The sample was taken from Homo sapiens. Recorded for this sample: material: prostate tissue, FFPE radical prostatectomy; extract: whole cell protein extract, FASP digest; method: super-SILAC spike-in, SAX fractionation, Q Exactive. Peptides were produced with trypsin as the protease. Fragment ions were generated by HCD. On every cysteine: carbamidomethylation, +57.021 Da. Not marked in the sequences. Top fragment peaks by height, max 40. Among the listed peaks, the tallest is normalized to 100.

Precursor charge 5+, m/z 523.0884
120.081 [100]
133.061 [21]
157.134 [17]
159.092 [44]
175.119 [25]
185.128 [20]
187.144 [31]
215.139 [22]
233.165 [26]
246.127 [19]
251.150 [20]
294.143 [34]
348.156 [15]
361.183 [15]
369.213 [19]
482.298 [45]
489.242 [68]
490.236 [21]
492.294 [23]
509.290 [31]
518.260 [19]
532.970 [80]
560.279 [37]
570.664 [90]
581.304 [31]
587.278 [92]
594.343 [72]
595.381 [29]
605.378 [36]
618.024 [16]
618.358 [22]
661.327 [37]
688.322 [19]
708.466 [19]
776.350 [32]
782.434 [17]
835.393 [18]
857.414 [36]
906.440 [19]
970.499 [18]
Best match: FLEQQNAALAAEVNRLKGREPTR (confidence 0.90)
Formula: C112H187N37O35; Theoretical neutral mass: 2610.3990 Da; Intensity explained: 36%; Source protein: Desmin (DES, P17661); Residues the ladder does not order: F1-Q4, Q5-N6, A11-T22
Assigned peaks: imm. F (120.081); y15+++ (570.664); y14+++ (532.970); y16+++ (594.343); y13+++ (509.290); a2+ (233.165); y1+ (175.119); y17+++ isotope (618.358); b4+ (518.260); y17+++ (618.024)